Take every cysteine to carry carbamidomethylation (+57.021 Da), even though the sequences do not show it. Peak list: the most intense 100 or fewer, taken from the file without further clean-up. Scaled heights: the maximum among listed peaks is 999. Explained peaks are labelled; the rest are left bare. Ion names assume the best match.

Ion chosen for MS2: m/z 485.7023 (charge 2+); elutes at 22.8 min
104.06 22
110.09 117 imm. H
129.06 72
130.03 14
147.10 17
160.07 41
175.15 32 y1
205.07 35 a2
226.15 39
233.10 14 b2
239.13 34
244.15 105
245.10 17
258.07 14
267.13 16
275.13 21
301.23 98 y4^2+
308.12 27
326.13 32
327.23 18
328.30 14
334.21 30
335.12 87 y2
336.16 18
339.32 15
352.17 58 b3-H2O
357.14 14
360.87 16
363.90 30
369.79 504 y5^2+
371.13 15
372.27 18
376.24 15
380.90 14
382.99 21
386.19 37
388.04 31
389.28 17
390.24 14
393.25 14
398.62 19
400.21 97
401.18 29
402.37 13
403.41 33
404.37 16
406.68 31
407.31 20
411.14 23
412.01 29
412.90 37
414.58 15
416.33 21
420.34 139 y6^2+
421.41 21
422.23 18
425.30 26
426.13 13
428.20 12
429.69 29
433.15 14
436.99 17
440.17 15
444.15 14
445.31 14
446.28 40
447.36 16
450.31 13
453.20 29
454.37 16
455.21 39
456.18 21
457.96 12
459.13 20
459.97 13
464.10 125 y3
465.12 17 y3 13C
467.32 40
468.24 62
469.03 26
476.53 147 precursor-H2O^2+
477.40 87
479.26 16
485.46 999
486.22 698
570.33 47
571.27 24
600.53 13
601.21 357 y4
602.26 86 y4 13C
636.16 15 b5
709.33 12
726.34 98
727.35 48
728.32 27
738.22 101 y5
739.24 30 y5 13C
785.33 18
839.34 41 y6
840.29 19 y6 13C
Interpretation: MTHHECR - secure, 99%
Theoretical neutral mass: 969.3909 Da; Mass error: -0.9 ppm; Intensity explained: 35%; Cleavages seen: 6 of 6; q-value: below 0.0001; Organism: Mus musculus; Measured neutral mass: 969.390 Da; Residues the ladder does not order: none

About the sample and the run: The sample comes from Mus musculus. Digested with trypsin. Instrument used: Orbitrap Fusion Lumos. Fragmentation used: HCD. Expect fragment mass errors of up to 0.5 m/z.